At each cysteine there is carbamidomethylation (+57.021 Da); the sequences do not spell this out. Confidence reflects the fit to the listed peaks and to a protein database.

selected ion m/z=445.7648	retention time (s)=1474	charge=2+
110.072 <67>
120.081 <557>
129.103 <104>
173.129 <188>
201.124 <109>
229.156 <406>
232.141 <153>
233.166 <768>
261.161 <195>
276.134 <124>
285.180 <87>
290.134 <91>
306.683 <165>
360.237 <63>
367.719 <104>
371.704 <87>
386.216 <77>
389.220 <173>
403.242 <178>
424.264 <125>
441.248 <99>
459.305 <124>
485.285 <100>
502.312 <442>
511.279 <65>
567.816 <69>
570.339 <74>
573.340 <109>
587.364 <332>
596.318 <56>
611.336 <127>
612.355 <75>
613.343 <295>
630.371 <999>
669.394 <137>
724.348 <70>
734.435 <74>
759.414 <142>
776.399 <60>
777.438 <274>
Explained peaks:
m/z 630.371: y5
m/z 233.166: a2
m/z 120.081: immonium F
m/z 502.312: y4
m/z 613.343: y5-NH3
m/z 777.438: y6
m/z 261.161: b2
m/z 403.242: y3
m/z 389.220: b3
m/z 232.141: y2
m/z 276.134: internal FQ
m/z 485.285: y4-NH3
m/z 386.216: y3-NH3
Match: LFQVK(carb)GR
Chance of being right: 90%
Close rivals: n/a
Monoisotopic mass: 889.5134 Da | Precursor mass error: +1.9 ppm | Share of listed intensity explained: 57% | Observed mass: 889.515 Da | Order taken from the database: G6-R7

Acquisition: The sample originates from Homo sapiens. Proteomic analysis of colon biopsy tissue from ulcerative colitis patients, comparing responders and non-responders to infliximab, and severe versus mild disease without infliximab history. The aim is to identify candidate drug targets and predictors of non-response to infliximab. Sample details: material: colon biopsy tissue; clinical group: severe ulcerative colitis; treatment: none (no infliximab history). Proteins were digested with trypsin. Instrument: Orbitrap Exploris 480; fragmentation: HCD.